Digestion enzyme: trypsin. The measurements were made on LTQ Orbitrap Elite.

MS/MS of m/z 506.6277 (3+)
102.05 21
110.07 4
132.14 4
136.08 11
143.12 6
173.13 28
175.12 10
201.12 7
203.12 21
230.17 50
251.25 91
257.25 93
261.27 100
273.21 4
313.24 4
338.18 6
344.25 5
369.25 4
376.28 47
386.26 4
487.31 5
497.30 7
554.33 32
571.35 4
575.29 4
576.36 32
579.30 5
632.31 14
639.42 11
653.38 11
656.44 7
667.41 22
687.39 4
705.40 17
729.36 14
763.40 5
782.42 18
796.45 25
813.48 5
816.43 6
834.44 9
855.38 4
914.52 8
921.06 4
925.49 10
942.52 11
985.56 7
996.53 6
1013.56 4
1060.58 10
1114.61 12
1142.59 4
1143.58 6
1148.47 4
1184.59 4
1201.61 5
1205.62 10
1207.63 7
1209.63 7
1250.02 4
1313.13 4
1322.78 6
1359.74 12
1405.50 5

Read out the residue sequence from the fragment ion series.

The neutral mass calculated from the precursor m/z 506.6277 and charge 3+ is 1516.861 Da.

y series | from C-terminus | start H2O + H+ (19.018):
y1 376.28: +357.26 = K(+229.16)
y3 576.36: +200.08 = perhaps A + E (order unknown)
y4 705.40: +129.04 = E
y5 834.44: +129.04 = E
Delta (MH+ - last y): 683.43 = a gap, not read here

b series | from N-terminus | start H+ (1.007):
b 571.35: +570.34 = a gap, not read here
b 813.48: +242.13 = perhaps E + L/I (order unknown)
b 942.52: +129.04 = E
b 1013.56: +71.04 = A
b 1142.59: +129.03 = E
Taking water and the last b ion from MH+ leaves 357.27 = K(+229.16)

Between the cleavages of b 571.35 and y 834.44, by the precursor mass: 113.09 = L/I

Reading, N- to C-terminus: <gap 570.34>LEEAEK[TMT6plex] (unresolved stretches are given as masses). L = Leu or Ile.

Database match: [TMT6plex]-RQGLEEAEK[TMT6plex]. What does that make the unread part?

The gap of 570.34 is [TMT6plex]-RQG, calculated 570.344.
Total: 1516.862 Da calculated, 1516.861 Da from the precursor.

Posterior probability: 99%
Identified fragments:
ion	m/z
imm(E)	102.05
cleaved tag	230.17
y1	376.28
y2-H2O	487.31
b2-NH3	497.30
b3-NH3	554.33
b3	571.35
y3	576.36
b4-NH3	667.41
y4-H2O	687.39
y4	705.40
b5-NH3	796.45
b5	813.48
y5-H2O	816.43
y5	834.44
b6-NH3	925.49
b6	942.52
a7	985.56
b7-NH3	996.53
b7	1013.56
a8	1114.61
b8	1142.59